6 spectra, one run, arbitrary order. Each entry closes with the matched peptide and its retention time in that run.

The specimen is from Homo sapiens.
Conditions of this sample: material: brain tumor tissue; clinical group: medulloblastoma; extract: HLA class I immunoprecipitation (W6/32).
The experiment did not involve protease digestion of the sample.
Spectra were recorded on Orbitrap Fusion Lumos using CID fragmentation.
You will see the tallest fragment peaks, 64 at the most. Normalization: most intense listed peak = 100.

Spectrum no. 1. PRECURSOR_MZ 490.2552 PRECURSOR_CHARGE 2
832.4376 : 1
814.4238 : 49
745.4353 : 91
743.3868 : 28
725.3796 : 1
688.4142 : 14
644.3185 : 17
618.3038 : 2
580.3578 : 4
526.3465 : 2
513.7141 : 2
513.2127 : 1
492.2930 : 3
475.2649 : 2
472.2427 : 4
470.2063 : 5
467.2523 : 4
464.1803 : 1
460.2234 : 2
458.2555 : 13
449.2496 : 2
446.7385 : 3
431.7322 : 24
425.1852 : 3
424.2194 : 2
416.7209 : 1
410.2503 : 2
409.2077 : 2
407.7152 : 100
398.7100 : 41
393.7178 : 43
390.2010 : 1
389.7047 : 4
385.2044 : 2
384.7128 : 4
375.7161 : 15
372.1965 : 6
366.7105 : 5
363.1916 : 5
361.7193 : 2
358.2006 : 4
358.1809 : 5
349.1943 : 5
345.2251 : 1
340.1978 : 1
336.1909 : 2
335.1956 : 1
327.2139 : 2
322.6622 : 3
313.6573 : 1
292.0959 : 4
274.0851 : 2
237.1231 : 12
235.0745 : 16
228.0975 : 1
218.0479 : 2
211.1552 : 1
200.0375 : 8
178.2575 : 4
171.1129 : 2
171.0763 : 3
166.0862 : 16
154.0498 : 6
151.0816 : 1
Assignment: SM[Oxidation]GPVRVAF
Confidence in the match: 99%
Ion assignments:
832.4376 : 1 (?)
814.4238 : 49 (b8)
745.4353 : 91 (y7)
743.3868 : 28 (b7)
725.3796 : 1 (b7-H2O)
688.4142 : 14 (y6)
644.3185 : 17 (b6)
618.3038 : 2 (?)
580.3578 : 4 (?)
526.3465 : 2 (?)
513.7141 : 2 (?)
513.2127 : 1 (?)
492.2930 : 3 (y4)
475.2649 : 2 (y4-NH3)
472.2427 : 4 (?)
470.2063 : 5 (b5-H2O)
467.2523 : 4 (?)
464.1803 : 1 (?)
460.2234 : 2 (?)
458.2555 : 13 (precursor-CH4SO 2+)
449.2496 : 2 (?)
446.7385 : 3 (y8 2+)
431.7322 : 24 (?)
425.1852 : 3 (?)
424.2194 : 2 (b5-CH4SO)
416.7209 : 1 (?)
410.2503 : 2 (int(GPVR))
409.2077 : 2 (?)
407.7152 : 100 (b8 2+)
398.7100 : 41 (b8-H2O 2+)
393.7178 : 43 (?)
390.2010 : 1 (?)
389.7047 : 4 (?)
385.2044 : 2 (?)
384.7128 : 4 (?)
375.7161 : 15 (?)
372.1965 : 6 (b7 2+)
366.7105 : 5 (?)
363.1916 : 5 (b7-H2O 2+)
361.7193 : 2 (?)
358.2006 : 4 (?)
358.1809 : 5 (?)
349.1943 : 5 (?)
345.2251 : 1 (?)
340.1978 : 1 (?)
336.1909 : 2 (y3)
335.1956 : 1 (?)
327.2139 : 2 (int(RVA))
322.6622 : 3 (b6 2+)
313.6573 : 1 (b6-H2O 2+)
292.0959 : 4 (b3)
274.0851 : 2 (b3-H2O)
237.1231 : 12 (y2)
235.0745 : 16 (b2)
228.0975 : 1 (b3-CH4SO)
218.0479 : 2 (?)
211.1552 : 1 (?)
200.0375 : 8 (?)
178.2575 : 4 (?)
171.1129 : 2 (int(VA))
171.0763 : 3 (b2-CH4SO)
166.0862 : 16 (y1)
154.0498 : 6 (?)
151.0816 : 1 (?)
Elution time: 44.8 minutes

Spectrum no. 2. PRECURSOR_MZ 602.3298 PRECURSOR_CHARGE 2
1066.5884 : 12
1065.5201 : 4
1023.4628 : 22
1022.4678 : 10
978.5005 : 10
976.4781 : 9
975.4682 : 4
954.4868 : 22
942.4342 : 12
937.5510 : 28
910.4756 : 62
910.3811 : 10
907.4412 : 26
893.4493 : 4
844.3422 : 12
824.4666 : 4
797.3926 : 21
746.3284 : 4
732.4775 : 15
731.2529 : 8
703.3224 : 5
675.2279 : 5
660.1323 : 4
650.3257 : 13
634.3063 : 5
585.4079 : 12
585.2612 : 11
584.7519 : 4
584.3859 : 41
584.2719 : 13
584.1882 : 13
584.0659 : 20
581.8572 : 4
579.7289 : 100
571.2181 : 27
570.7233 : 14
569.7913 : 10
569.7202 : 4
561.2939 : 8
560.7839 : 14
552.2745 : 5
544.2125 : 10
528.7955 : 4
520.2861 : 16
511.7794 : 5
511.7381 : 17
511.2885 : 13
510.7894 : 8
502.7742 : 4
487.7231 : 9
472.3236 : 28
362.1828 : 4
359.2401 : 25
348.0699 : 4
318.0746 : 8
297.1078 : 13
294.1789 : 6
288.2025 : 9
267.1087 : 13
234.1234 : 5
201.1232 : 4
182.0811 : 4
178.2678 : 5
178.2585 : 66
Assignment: HELGNVFLKF
Confidence in the match: 99%
Ion assignments:
1066.5884 : 12 (y9)
1065.5201 : 4 (?)
1023.4628 : 22 (?)
1022.4678 : 10 (?)
978.5005 : 10 (?)
976.4781 : 9 (?)
975.4682 : 4 (?)
954.4868 : 22 (?)
942.4342 : 12 (?)
937.5510 : 28 (y8)
910.4756 : 62 (b8)
910.3811 : 10 (?)
907.4412 : 26 (?)
893.4493 : 4 (b8-NH3)
844.3422 : 12 (?)
824.4666 : 4 (y7)
797.3926 : 21 (b7)
746.3284 : 4 (?)
732.4775 : 15 (?)
731.2529 : 8 (?)
703.3224 : 5 (?)
675.2279 : 5 (?)
660.1323 : 4 (?)
650.3257 : 13 (b6)
634.3063 : 5 (?)
585.4079 : 12 (?)
585.2612 : 11 (?)
584.7519 : 4 (?)
584.3859 : 41 (?)
584.2719 : 13 (?)
584.1882 : 13 (?)
584.0659 : 20 (?)
581.8572 : 4 (?)
579.7289 : 100 (?)
571.2181 : 27 (?)
570.7233 : 14 (?)
569.7913 : 10 (?)
569.7202 : 4 (?)
561.2939 : 8 (?)
560.7839 : 14 (?)
552.2745 : 5 (?)
544.2125 : 10 (?)
528.7955 : 4 (?)
520.2861 : 16 (?)
511.7794 : 5 (?)
511.7381 : 17 (?)
511.2885 : 13 (?)
510.7894 : 8 (b9-H2O 2+)
502.7742 : 4 (?)
487.7231 : 9 (?)
472.3236 : 28 (?)
362.1828 : 4 (b3-H2O)
359.2401 : 25 (?)
348.0699 : 4 (?)
318.0746 : 8 (?)
297.1078 : 13 (?)
294.1789 : 6 (y2)
288.2025 : 9 (?)
267.1087 : 13 (b2)
234.1234 : 5 (?)
201.1232 : 4 (?)
182.0811 : 4 (?)
178.2678 : 5 (?)
178.2585 : 66 (?)
Elution time: 61.0 minutes

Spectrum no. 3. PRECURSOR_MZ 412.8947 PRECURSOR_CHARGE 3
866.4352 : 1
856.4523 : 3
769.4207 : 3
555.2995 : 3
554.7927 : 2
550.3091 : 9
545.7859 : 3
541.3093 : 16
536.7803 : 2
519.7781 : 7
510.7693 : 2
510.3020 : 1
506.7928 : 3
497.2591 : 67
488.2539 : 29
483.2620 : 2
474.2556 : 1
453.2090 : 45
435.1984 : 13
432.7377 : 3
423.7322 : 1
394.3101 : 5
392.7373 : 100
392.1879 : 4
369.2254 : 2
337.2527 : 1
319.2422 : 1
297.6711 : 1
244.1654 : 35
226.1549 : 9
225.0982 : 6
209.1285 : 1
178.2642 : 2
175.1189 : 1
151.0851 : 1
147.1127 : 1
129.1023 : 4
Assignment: HSIDGRVVEPK
Confidence in the match: 99%
Ion assignments:
866.4352 : 1 (?)
856.4523 : 3 (?)
769.4207 : 3 (?)
555.2995 : 3 (?)
554.7927 : 2 (?)
550.3091 : 9 (y10 2+)
545.7859 : 3 (b10 2+)
541.3093 : 16 (?)
536.7803 : 2 (b10-H2O 2+)
519.7781 : 7 (?)
510.7693 : 2 (?)
510.3020 : 1 (?)
506.7928 : 3 (y9 2+)
497.2591 : 67 (b9 2+)
488.2539 : 29 (b9-H2O 2+)
483.2620 : 2 (?)
474.2556 : 1 (?)
453.2090 : 45 (b4)
435.1984 : 13 (b4-H2O)
432.7377 : 3 (b8 2+)
423.7322 : 1 (b8-H2O 2+)
394.3101 : 5 (?)
392.7373 : 100 (y7 2+)
392.1879 : 4 (?)
369.2254 : 2 (?)
337.2527 : 1 (?)
319.2422 : 1 (?)
297.6711 : 1 (?)
244.1654 : 35 (y2)
226.1549 : 9 (y2-H2O)
225.0982 : 6 (b2)
209.1285 : 1 (?)
178.2642 : 2 (?)
175.1189 : 1 (?)
151.0851 : 1 (?)
147.1127 : 1 (y1)
129.1023 : 4 (y1-H2O)
Elution time: 22.8 minutes

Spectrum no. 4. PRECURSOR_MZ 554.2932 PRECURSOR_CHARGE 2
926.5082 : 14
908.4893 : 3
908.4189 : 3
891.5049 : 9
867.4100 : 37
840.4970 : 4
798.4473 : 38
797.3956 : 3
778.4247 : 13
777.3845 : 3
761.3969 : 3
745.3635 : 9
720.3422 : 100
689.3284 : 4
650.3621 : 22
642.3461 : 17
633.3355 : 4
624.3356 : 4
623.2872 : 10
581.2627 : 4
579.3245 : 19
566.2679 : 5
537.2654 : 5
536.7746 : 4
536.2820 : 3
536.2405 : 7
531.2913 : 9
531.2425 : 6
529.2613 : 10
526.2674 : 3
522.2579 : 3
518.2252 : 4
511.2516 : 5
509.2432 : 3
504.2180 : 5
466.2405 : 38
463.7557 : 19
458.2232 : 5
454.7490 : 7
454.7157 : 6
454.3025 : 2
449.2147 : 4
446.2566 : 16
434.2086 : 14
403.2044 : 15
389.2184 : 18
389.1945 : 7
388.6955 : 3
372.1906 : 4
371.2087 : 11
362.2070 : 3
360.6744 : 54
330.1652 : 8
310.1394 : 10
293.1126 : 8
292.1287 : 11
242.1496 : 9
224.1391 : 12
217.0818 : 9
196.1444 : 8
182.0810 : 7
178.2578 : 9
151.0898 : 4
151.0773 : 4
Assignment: SELQALRQY
Confidence in the match: 99%
Ion assignments:
926.5082 : 14 (b8)
908.4893 : 3 (b8-H2O)
908.4189 : 3 (?)
891.5049 : 9 (y7)
867.4100 : 37 (?)
840.4970 : 4 (?)
798.4473 : 38 (b7)
797.3956 : 3 (?)
778.4247 : 13 (y6)
777.3845 : 3 (?)
761.3969 : 3 (y6-NH3)
745.3635 : 9 (?)
720.3422 : 100 (?)
689.3284 : 4 (?)
650.3621 : 22 (y5)
642.3461 : 17 (b6)
633.3355 : 4 (y5-NH3)
624.3356 : 4 (b6-H2O)
623.2872 : 10 (?)
581.2627 : 4 (?)
579.3245 : 19 (y4)
566.2679 : 5 (?)
537.2654 : 5 (?)
536.7746 : 4 (?)
536.2820 : 3 (?)
536.2405 : 7 (?)
531.2913 : 9 (?)
531.2425 : 6 (?)
529.2613 : 10 (b5)
526.2674 : 3 (?)
522.2579 : 3 (?)
518.2252 : 4 (?)
511.2516 : 5 (b5-H2O)
509.2432 : 3 (?)
504.2180 : 5 (?)
466.2405 : 38 (y3)
463.7557 : 19 (b8 2+)
458.2232 : 5 (b4)
454.7490 : 7 (b8-H2O 2+)
454.7157 : 6 (?)
454.3025 : 2 (?)
449.2147 : 4 (y3-NH3)
446.2566 : 16 (y7 2+)
434.2086 : 14 (?)
403.2044 : 15 (?)
389.2184 : 18 (?)
389.1945 : 7 (?)
388.6955 : 3 (?)
372.1906 : 4 (?)
371.2087 : 11 (?)
362.2070 : 3 (?)
360.6744 : 54 (?)
330.1652 : 8 (b3)
310.1394 : 10 (y2)
293.1126 : 8 (y2-NH3)
292.1287 : 11 (y2-H2O)
242.1496 : 9 (?)
224.1391 : 12 (?)
217.0818 : 9 (b2)
196.1444 : 8 (?)
182.0810 : 7 (y1)
178.2578 : 9 (?)
151.0898 : 4 (?)
151.0773 : 4 (?)
Probable second peptide in the scan: QLFPGYGNGR [z=2] - b2 (242.15); b3 (389.22); y4 (403.20); y5 (566.27); y6 (623.29); y7 (720.34); y8 (867.41)
Elution time: 45.2 minutes

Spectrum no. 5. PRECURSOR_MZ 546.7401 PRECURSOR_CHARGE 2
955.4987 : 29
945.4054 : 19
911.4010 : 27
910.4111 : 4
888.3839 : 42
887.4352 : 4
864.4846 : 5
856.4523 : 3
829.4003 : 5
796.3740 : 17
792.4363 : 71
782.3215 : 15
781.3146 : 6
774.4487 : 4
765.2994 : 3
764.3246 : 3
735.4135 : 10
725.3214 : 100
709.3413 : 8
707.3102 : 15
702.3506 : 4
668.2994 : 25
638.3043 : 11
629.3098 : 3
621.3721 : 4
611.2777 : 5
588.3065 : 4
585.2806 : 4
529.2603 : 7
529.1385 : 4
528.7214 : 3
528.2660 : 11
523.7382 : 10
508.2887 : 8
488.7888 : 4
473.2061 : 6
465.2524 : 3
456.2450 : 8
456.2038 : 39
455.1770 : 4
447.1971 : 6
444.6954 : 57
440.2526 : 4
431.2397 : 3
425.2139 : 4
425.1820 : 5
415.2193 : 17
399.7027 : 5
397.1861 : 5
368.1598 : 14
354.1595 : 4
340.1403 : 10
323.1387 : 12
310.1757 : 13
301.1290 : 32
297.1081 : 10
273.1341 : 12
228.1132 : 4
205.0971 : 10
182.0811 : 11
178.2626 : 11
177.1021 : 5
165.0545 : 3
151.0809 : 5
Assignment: FGYGGRASDY
Confidence in the match: 99%
Ion assignments:
955.4987 : 29 (?)
945.4054 : 19 (y9)
911.4010 : 27 (b9)
910.4111 : 4 (?)
888.3839 : 42 (y8)
887.4352 : 4 (?)
864.4846 : 5 (?)
856.4523 : 3 (?)
829.4003 : 5 (?)
796.3740 : 17 (b8)
792.4363 : 71 (?)
782.3215 : 15 (?)
781.3146 : 6 (?)
774.4487 : 4 (?)
765.2994 : 3 (?)
764.3246 : 3 (?)
735.4135 : 10 (?)
725.3214 : 100 (y7)
709.3413 : 8 (b7)
707.3102 : 15 (y7-H2O)
702.3506 : 4 (?)
668.2994 : 25 (y6)
638.3043 : 11 (b6)
629.3098 : 3 (?)
621.3721 : 4 (?)
611.2777 : 5 (y5)
588.3065 : 4 (?)
585.2806 : 4 (?)
529.2603 : 7 (?)
529.1385 : 4 (?)
528.7214 : 3 (?)
528.2660 : 11 (?)
523.7382 : 10 (?)
508.2887 : 8 (?)
488.7888 : 4 (?)
473.2061 : 6 (y9 2+)
465.2524 : 3 (?)
456.2450 : 8 (?)
456.2038 : 39 (b9 2+)
455.1770 : 4 (y4)
447.1971 : 6 (b9-H2O 2+)
444.6954 : 57 (y8 2+)
440.2526 : 4 (?)
431.2397 : 3 (?)
425.2139 : 4 (?)
425.1820 : 5 (b4)
415.2193 : 17 (?)
399.7027 : 5 (?)
397.1861 : 5 (a4)
368.1598 : 14 (b3)
354.1595 : 4 (y7-H2O 2+)
340.1403 : 10 (?)
323.1387 : 12 (?)
310.1757 : 13 (?)
301.1290 : 32 (?)
297.1081 : 10 (y2)
273.1341 : 12 (?)
228.1132 : 4 (?)
205.0971 : 10 (b2)
182.0811 : 11 (y1)
178.2626 : 11 (?)
177.1021 : 5 (a2)
165.0545 : 3 (?)
151.0809 : 5 (?)
Elution time: 39.0 minutes

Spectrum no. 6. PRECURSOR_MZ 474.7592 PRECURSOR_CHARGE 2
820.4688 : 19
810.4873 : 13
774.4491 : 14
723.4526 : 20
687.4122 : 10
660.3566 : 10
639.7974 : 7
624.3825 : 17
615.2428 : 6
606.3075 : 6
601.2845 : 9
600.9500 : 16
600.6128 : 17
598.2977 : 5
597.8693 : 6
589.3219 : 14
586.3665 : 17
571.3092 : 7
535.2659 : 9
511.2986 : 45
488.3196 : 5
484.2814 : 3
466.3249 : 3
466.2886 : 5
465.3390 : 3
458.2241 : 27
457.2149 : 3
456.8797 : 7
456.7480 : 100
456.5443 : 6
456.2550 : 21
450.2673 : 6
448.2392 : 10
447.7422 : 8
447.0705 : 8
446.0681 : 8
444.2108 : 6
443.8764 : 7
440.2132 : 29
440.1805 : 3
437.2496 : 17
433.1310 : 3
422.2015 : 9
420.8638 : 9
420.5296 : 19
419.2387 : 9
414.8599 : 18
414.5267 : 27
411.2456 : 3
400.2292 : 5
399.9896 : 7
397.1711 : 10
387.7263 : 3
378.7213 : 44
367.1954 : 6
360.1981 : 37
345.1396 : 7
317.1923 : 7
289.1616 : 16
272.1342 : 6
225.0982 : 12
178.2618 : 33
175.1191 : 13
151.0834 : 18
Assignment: SSSLLTNAR
Confidence in the match: 90%
Ion assignments:
820.4688 : 19 (?)
810.4873 : 13 (?)
774.4491 : 14 (y7)
723.4526 : 20 (?)
687.4122 : 10 (y6)
660.3566 : 10 (?)
639.7974 : 7 (?)
624.3825 : 17 (?)
615.2428 : 6 (?)
606.3075 : 6 (?)
601.2845 : 9 (?)
600.9500 : 16 (?)
600.6128 : 17 (?)
598.2977 : 5 (?)
597.8693 : 6 (?)
589.3219 : 14 (b6)
586.3665 : 17 (?)
571.3092 : 7 (b6-H2O)
535.2659 : 9 (?)
511.2986 : 45 (?)
488.3196 : 5 (?)
484.2814 : 3 (?)
466.3249 : 3 (?)
466.2886 : 5 (?)
465.3390 : 3 (?)
458.2241 : 27 (?)
457.2149 : 3 (?)
456.8797 : 7 (?)
456.7480 : 100 (?)
456.5443 : 6 (?)
456.2550 : 21 (?)
450.2673 : 6 (?)
448.2392 : 10 (?)
447.7422 : 8 (?)
447.0705 : 8 (?)
446.0681 : 8 (?)
444.2108 : 6 (?)
443.8764 : 7 (?)
440.2132 : 29 (?)
440.1805 : 3 (?)
437.2496 : 17 (?)
433.1310 : 3 (?)
422.2015 : 9 (?)
420.8638 : 9 (?)
420.5296 : 19 (?)
419.2387 : 9 (?)
414.8599 : 18 (?)
414.5267 : 27 (?)
411.2456 : 3 (?)
400.2292 : 5 (?)
399.9896 : 7 (?)
397.1711 : 10 (?)
387.7263 : 3 (y7 2+)
378.7213 : 44 (y7-H2O 2+)
367.1954 : 6 (?)
360.1981 : 37 (y3)
345.1396 : 7 (?)
317.1923 : 7 (?)
289.1616 : 16 (?)
272.1342 : 6 (?)
225.0982 : 12 (?)
178.2618 : 33 (?)
175.1191 : 13 (y1)
151.0834 : 18 (?)
Probable second peptide in the scan: HSVIPPAAR [z=2] - b2 (225.10); y3 (317.19); b4 (437.25); y5 (511.30); y6 (624.38); y7 (723.45); y8 (810.49)
Elution time: 23.4 minutes